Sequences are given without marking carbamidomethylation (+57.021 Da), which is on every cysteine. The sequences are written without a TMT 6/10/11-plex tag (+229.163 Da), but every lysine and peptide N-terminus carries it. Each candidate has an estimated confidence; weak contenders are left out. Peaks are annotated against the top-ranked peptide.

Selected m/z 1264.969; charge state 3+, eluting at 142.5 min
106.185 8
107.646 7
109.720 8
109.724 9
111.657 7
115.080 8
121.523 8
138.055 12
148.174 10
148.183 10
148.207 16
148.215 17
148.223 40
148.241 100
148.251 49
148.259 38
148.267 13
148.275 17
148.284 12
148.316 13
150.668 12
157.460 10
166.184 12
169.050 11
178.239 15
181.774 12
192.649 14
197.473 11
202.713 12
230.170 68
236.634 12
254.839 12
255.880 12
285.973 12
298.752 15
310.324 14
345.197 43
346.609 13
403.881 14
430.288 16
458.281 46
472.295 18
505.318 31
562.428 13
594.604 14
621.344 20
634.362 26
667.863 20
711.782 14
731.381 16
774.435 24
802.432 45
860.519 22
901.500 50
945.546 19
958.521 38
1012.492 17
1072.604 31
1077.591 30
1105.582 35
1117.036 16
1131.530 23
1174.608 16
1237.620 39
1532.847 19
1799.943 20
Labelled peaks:
505.318  y2
634.362  y3
860.519  y5
1072.604  y7
1532.847  y11
945.546  y12 2+
345.197  b1
458.281  b2
621.344  b3
1012.492  b6
958.521  y6-NH3
430.288  a2
230.170  whole tag
Call: DIYYNNMEEVCGGEKPYLSPDILEEK (0.90)
Monoisotopic mass: 3791.8883 Da
Intensity explained: 28%
Order not shown by the fragments: Y4-N6, M7-E14, P16-S19, P20-D21, E25-K26

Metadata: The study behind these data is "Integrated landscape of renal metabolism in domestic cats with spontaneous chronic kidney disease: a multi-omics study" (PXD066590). The sample was obtained from Felis catus. Conditions of this sample: material: kidney cortex. Protease: trypsin. Measurements were performed with Orbitrap Fusion Lumos as the instrument.